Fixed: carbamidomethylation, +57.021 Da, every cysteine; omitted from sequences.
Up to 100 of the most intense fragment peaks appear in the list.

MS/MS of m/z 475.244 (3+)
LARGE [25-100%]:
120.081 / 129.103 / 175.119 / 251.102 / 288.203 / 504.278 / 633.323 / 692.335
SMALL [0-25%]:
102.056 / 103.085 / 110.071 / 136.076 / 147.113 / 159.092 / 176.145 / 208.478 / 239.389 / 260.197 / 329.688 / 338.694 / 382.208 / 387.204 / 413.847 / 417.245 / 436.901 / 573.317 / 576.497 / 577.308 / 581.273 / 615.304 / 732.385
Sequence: DYREKVESELR (confidence 99%)
Modified residues: none
Elemental formula: C60H98N18O22
Calculated mass: 1422.7103 Da
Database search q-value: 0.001
Protein: 14-3-3 protein theta (YWHAQ, P27348)
Protein positions: 81-91
Species: Homo sapiens
Precursor neutral mass: 1422.710 Da
Matched peaks: y5 at 633.323; y4 at 504.278; y2 at 288.203; y1 at 175.119; b5 at 692.335; a2 at 251.102; immonium Y at 136.076; int YREK at 577.308; y10(3+) at 436.901; y5-H2O at 615.304; b6-H2O(2+) at 387.204; y6 at 732.385; y3 at 417.245; y9(2+) at 573.317; immonium E at 102.056

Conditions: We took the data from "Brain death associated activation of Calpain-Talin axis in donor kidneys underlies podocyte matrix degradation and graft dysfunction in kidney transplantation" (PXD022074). The sample originates from Homo sapiens. Experimental condition: run type: fraction series; material: kidney cortex biopsy, pooled; fraction: gel slice 18. The peptides result from digestion with trypsin. Analysis was carried out on Q Exactive HF.